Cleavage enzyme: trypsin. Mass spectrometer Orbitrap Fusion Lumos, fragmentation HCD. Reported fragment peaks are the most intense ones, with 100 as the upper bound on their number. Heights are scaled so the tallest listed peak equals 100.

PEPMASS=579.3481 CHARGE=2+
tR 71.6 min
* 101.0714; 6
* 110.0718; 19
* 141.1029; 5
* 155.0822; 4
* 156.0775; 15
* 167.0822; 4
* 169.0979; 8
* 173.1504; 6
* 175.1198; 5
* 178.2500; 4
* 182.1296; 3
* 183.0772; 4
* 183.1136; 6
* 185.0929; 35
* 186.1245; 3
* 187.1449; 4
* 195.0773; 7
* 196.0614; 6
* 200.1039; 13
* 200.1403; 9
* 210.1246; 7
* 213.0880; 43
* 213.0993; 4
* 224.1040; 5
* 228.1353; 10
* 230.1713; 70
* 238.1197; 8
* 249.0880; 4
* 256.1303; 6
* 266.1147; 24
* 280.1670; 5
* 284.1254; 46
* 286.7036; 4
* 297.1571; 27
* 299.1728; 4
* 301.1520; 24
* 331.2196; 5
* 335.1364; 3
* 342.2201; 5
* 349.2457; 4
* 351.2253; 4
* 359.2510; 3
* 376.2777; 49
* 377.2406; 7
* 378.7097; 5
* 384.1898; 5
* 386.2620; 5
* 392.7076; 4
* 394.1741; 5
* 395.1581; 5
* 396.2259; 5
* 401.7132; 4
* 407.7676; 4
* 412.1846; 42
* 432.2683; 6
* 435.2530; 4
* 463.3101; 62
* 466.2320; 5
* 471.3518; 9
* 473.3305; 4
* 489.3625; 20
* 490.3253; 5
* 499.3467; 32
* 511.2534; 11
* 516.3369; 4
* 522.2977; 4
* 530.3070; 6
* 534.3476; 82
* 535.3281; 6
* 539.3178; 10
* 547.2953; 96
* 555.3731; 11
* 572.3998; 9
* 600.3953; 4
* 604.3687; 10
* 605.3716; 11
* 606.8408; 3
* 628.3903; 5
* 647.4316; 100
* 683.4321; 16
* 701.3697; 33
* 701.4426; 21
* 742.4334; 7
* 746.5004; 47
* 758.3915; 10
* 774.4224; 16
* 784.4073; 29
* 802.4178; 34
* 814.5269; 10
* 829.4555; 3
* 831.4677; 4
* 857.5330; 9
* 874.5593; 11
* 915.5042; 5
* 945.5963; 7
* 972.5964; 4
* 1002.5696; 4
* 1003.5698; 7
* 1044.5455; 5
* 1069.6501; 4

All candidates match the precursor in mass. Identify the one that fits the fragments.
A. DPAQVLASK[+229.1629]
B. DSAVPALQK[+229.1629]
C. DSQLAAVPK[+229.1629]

Final answer: A, DPAQVLASK[+229.1629].

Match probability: 90%
Assigned peaks: 101.0714: Imm-Q | 141.1029: internal PA-CO | 169.0979: internal PA | 185.0929: a2 | 195.0773: b2-H2O | 200.1039: internal AQ | 200.1403: internal QV-CO | 213.0880: b2 | 228.1353: internal QV | 230.1713: cleaved tag | 256.1303: a3 | 266.1147: b3-H2O | 284.1254: b3 | 297.1571: internal PAQ | 299.1728: internal AQV | 359.2510: y1-NH3 | 376.2777: y1 | 384.1898: a4 | 394.1741: b4-H2O | 395.1581: b4-NH3 | 396.2259: internal PAQV | 412.1846: b4 | 463.3101: y2 | 511.2534: b5 | 516.3369: y3-H2O | 534.3476: y3 | 647.4316: y4 | 746.5004: y5 | 857.5330: y6-NH3 | 874.5593: y6 | 945.5963: y7